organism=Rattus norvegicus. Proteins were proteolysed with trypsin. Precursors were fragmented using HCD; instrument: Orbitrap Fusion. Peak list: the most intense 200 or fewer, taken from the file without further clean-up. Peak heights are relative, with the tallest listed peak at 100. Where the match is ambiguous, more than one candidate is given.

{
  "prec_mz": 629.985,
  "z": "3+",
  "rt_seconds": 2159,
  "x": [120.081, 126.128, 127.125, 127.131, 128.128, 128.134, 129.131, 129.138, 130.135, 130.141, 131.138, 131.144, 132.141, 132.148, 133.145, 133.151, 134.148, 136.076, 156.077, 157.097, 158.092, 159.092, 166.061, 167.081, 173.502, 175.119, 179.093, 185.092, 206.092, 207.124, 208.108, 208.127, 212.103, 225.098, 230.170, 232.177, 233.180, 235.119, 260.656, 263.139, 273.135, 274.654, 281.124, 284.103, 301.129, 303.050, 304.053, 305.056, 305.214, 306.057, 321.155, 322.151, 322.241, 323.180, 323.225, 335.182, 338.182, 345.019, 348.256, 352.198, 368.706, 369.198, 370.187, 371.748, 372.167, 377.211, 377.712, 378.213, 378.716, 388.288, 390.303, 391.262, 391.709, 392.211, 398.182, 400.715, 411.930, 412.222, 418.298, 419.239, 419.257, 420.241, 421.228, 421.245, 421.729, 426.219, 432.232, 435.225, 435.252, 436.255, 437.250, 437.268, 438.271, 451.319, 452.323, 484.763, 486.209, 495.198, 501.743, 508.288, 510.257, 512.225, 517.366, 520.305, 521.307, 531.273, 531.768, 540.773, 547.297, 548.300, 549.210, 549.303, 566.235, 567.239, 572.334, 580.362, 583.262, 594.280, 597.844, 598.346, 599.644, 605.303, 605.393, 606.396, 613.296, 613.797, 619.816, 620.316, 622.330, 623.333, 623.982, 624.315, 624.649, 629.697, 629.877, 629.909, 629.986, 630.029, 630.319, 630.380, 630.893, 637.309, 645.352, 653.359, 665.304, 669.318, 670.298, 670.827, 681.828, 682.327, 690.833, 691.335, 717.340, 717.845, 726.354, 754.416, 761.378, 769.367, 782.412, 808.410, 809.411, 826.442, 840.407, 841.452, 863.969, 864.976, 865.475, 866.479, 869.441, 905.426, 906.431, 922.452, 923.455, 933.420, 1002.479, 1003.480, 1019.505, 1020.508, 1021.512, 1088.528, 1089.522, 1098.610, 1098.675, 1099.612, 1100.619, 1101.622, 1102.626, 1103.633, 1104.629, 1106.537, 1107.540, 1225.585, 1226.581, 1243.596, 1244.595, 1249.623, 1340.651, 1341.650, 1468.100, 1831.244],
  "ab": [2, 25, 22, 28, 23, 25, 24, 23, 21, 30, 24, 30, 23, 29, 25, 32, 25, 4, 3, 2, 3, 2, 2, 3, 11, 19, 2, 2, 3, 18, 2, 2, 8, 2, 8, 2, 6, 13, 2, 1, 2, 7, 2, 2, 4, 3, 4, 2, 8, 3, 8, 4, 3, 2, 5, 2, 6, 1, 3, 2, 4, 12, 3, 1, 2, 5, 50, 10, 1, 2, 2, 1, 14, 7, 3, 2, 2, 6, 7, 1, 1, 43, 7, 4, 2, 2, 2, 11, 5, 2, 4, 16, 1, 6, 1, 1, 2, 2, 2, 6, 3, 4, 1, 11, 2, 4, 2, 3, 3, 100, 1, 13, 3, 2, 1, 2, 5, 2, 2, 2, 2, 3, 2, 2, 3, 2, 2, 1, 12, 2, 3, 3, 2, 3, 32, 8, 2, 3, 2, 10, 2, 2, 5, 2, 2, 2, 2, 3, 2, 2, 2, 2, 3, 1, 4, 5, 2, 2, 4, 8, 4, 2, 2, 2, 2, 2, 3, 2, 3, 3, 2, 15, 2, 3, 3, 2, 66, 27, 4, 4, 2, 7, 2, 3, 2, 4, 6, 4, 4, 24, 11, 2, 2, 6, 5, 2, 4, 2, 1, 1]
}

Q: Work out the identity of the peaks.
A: b_2 (548.300) | y_8 (1019.505) | b_1 (420.241) | reporter (133.151) | reporter (131.144) | reporter (130.141) | reporter (132.148) | reporter (127.131) | y_8 iso1 (1020.508) | reporter (126.128) | reporter (133.145) | reporter (134.148) | reporter (128.134) | reporter (129.131) | reporter (131.138) | y_9 (1106.537) | reporter (132.141) | reporter (129.138) | reporter (128.128) | reporter (127.125) | reporter (130.135) | y_1 (175.119) | internal-PH-CO (207.124) | y_7 (922.452) | b_4++ (391.709) | internal-PH (235.119) | b_2 iso1 (549.303) | y_5 (622.330) | y_9 iso1 (1107.540) | a_2 (520.305) | b_5++ (435.225) | internal-PN (212.103) | y_6 (808.410) | y_2-NH3 (321.155) | cleaved tag (305.214) | b_4++ iso1 (392.211) | y_4 (508.288) | y_10 (1243.596) | y_2 (338.182) | b_3 (645.352) | a_4 (754.416) | internal-PNWNA (583.262) | y_10 iso1 (1244.595) | imm Y (136.076) | b_2-NH3 (531.273) | b_4 (782.412) | y_3 (437.250) | internal-PHS (322.151) | y_11 (1340.651) | y_9-H2O (1088.528) | y_6 iso1 (809.411) | b_1 iso1 (421.245) | b_10++ (726.354) | y_8 iso2 (1021.512) | internal-NW (301.129) | internal-PNWN (512.225) | b_7++ (540.773) | y_8-NH3 (1002.479) | p-H2O+++ iso1 (624.315) | y_1-NH3 (158.092) | y_5-NH3 (605.303) | p-H2O+++ (623.982) | y_10-H2O++ (613.296) | y_7-NH3 (905.426) | y_8++ (510.257) | internal-SP-H2O (167.081) | b_10-H2O++ (717.340) | y_11++ (670.827) | internal-PNW (398.182) | b_5 (869.441) | imm W (159.092) | a_5 (841.452) | y_10-H2O++ iso1 (613.797) | internal-SP-CO (157.097) | y_7 iso1 (923.455) | b_7-H2O++ (531.768) | b_9++ (690.833) | p+++ (629.986) | internal-SP (185.092) | internal-WNA (372.167) | y_10-H2O (1225.585) | b_9-H2O++ (681.828) | y_10-H2O iso1 (1226.581) | b_5-H2O++ (426.219) | internal-PNWNAV (682.327) | b_9++ iso1 (691.335) | internal-NW-CO (273.135) | internal-HS (225.098) | y_5 iso1 (623.333) | y_8-NH3++ (501.743) | y_8-NH3 iso1 (1003.480) | internal-NWNA (486.209) | p+++ iso1 (630.319) | y_9-H2O iso1 (1089.522) | y_7-NH3 iso1 (906.431) | internal-PH-CO iso1 (208.127) | y_11 iso1 (1341.650) | p-H2O+++ iso2 (624.649) | a_2 iso1 (521.307) | b_10-H2O++ iso1 (717.845) | y_3-H2O (419.239) | internal-VY (263.139)

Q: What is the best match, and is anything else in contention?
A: (tmtpro)-DQPHSPNWNAVYR
Estimated probability: 99%

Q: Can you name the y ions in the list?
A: y1, y2, y3, y4, y5, y6, y7, y8, y9, y10 and y11.

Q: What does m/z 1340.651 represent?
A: m/z 1340.651: y_11, the last 11 residues (PHSPNWNAVYR), charge 1+.

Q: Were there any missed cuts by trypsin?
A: None present.

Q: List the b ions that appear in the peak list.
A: b1, b2, b3, b4, b5, b7, b9 and b10.